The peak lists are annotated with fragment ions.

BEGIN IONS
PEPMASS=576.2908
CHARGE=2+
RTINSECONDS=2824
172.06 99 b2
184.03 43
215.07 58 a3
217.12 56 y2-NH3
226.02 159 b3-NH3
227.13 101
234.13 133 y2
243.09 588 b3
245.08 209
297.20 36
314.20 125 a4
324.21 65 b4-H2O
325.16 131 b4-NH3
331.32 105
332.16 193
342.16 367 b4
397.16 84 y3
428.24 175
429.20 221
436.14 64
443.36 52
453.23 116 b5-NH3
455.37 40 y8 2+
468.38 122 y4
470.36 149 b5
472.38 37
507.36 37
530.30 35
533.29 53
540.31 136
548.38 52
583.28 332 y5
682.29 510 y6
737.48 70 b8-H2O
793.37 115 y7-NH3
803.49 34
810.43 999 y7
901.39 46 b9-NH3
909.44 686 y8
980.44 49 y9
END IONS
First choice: NGAVQVDAYSK, 99%
Modifications: none
Molecular formula: C49H78N14O18
Mass error: +4.5 ppm
Explained intensity: 76%
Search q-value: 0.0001
Observed mass: 1150.567 Da
Residues the ladder does not order: N1-G2, S10-K11

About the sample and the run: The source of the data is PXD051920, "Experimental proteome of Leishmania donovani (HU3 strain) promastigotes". Source organism: Leishmania donovani. Experimental condition: strain: HU3; material: promastigote cells; time: mid-logarithmic growth phase; medium: RPMI with 10% fetal bovine serum and hemin. Proteins were proteolysed with trypsin. The instrument in this experiment was LTQ Orbitrap Velos. Expect fragment mass errors of up to 0.5 m/z.